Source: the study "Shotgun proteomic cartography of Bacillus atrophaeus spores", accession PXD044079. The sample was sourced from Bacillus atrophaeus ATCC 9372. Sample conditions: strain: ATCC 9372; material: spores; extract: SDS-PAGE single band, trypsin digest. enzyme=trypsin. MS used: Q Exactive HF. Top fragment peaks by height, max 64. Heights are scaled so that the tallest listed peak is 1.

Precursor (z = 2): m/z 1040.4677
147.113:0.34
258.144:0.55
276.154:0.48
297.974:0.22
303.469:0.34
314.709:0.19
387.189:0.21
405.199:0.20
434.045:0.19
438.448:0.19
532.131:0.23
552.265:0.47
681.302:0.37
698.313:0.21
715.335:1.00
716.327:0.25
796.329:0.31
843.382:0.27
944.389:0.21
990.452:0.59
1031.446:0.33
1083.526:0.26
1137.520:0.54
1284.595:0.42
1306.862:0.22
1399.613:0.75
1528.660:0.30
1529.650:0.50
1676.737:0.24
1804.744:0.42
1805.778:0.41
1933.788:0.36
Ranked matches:
1. RLSENDQFFFDEFEEK	0.99
Formula: C94H130N22O32
Theoretical neutral mass: 2078.9222 Da
Explained intensity: 74%
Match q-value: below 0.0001
From protein: Ribonuclease (BATR1942_07150, A0ABM5LWV3)
Position in protein: 179-194
Measured neutral mass: 2078.921 Da
Order taken from the database: R1-D6
Ion assignments:
147.113 y1
258.144 y2-H2O
276.154 y2
387.189 y3-H2O
405.199 y3
552.265 y4
681.302 y5
698.313 b6-NH3
715.335 b6
796.329 y6
843.382 b7
990.452 b8
1031.446 parent-H2O++
1137.520 b9
1284.595 b10
1399.613 b11
1528.660 b12
1529.650 b12 M+1
1804.744 b14
1933.788 b15